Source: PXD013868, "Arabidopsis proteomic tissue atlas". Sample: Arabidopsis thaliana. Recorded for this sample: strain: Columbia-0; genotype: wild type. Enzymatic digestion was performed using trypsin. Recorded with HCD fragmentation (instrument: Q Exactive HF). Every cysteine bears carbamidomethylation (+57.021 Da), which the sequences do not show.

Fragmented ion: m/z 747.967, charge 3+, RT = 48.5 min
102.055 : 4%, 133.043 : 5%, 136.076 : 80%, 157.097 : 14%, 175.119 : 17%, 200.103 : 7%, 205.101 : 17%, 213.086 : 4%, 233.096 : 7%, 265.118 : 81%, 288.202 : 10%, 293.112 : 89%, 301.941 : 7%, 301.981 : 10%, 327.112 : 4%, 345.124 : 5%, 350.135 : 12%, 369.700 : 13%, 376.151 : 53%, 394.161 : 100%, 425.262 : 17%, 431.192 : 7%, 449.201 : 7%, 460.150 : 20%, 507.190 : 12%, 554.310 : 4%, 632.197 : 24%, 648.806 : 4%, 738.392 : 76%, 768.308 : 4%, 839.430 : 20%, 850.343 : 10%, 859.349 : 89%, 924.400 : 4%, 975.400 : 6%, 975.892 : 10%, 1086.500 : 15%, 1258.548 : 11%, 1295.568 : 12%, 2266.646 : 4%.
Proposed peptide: YETMPSCDGDSCTPSEHLR - 99%
Calculated mass: 2240.8773 Da; Intensity explained: 88%; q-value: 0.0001; Precursor neutral mass: 2240.879 Da
Marked peaks:
175.119 y1 +R
288.202 y2 +L
425.262 y3 +H
554.310 y4 +E
738.392 y6 +PS
369.700 y6^2
839.430 y7 +T
1086.500 y9 +SC
1258.548 y11 +GD
859.349 y15^2
975.400 y17^2 +TM
293.112 b2 +YE
394.161 b3 +T
850.343 y15-H2O^2
376.151 b3-H2O
507.190 b4-H2O
265.118 a2
205.101 int(TM-CO)
233.096 int(TM)
327.112 int(PSC-H2O)
345.124 int(PSC)
460.150 int(PSCD)
632.197 int(PSCDGD)
102.055 immonium E
133.043 immonium C(cam)
136.076 immonium Y